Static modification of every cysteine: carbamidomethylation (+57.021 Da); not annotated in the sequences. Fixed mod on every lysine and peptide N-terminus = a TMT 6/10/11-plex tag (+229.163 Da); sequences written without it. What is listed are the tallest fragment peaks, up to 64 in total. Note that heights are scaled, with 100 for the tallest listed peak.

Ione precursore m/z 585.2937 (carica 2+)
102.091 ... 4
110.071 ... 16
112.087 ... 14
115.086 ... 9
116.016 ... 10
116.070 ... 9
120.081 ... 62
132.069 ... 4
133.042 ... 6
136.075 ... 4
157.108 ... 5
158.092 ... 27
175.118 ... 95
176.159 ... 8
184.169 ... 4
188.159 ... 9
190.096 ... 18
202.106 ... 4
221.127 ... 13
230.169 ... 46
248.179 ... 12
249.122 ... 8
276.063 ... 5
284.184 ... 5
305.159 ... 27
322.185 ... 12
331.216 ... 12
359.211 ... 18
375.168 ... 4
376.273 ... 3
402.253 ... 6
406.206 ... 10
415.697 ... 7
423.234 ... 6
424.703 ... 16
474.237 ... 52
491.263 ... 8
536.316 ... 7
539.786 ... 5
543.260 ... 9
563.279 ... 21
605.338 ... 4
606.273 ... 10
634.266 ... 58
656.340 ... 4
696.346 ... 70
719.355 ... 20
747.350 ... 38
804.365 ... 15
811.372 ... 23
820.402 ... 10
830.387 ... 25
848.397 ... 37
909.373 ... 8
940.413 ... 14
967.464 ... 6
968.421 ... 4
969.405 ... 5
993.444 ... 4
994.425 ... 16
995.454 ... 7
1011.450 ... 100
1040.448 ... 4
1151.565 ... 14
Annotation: 175.118 (y1), 322.185 (y2), 423.234 (y3), 536.316 (y4), 696.346 (y5), 811.372 (y6), 359.211 (b1), 474.237 (b2), 634.266 (b3), 747.350 (b4), 848.397 (b5), 157.108 (y1-H2O), 158.092 (y1-NH3), 305.159 (y2-NH3), 406.206 (y3-NH3), 830.387 (b5-H2O), 331.216 (a1), 606.273 (a3), 719.355 (a4), 820.402 (a5), 221.127 (int. TF-CO), 249.122 (int. TF), 276.063 (int. DC), 375.168 (int. CLT), 112.087 (imm R-NH3), 120.081 (imm F), 133.042 (imm C(cam)), 230.169 (intact tag)
Sequences that fit:
- EDCLTFR [0.99]
Elemental formula: C47[13C]4H81N12[15N]O16S | Precursor mass error: -1.8 ppm | Intensity explained: 65% | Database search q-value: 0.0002 | Order not shown by the fragments: none

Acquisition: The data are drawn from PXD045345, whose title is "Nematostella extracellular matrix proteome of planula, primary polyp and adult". Sample organism: Nematostella vectensis. Digested with trypsin. Spectra from Q Exactive.